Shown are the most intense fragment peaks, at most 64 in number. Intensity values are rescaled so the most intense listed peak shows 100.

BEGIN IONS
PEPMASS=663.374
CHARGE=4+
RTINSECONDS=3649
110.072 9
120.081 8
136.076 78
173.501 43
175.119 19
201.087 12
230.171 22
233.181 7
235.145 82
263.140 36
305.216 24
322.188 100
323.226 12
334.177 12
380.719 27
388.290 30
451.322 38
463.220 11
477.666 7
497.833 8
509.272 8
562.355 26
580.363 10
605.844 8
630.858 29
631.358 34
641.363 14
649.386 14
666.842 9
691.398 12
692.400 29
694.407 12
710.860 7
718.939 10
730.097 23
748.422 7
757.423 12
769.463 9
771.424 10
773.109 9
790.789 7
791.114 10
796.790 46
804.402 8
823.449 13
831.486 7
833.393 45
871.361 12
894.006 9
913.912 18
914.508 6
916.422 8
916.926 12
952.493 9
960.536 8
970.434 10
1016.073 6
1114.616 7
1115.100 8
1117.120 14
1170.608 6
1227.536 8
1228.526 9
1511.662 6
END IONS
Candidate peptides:
- YVAEIEK(+304.21)EK(+304.21)EENEK(+304.21) 0.99
Share of listed intensity explained: 44%
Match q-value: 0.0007
Source protein: Proteasome subunit alpha type-7 (Psma7, Q9Z2U0)
Organism: Mus musculus
Fragment annotation:
136.076 → Y immonium
201.087 → internal AE
235.145 → a2
263.140 → b2
305.216 → whole tag
334.177 → b3
451.322 → y1
463.220 → b4
562.355 → y2-H2O
580.363 → y2
649.386 → y8+++
691.398 → internal EK(+304.21)E
692.400 → y9+++
694.407 → y3
730.097 → y10+++
748.422 → y7-H2O++
757.423 → y7++
773.109 → y11+++
796.790 → y12+++
823.449 → y4
952.493 → y5

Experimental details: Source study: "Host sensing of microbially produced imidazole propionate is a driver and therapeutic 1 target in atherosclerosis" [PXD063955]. Species: Mus musculus. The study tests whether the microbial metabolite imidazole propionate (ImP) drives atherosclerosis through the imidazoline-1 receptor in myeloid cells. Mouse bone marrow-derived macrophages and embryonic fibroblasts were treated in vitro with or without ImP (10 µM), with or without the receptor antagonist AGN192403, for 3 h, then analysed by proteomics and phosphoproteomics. Cleaved with trypsin. Setup: Orbitrap Fusion, HCD.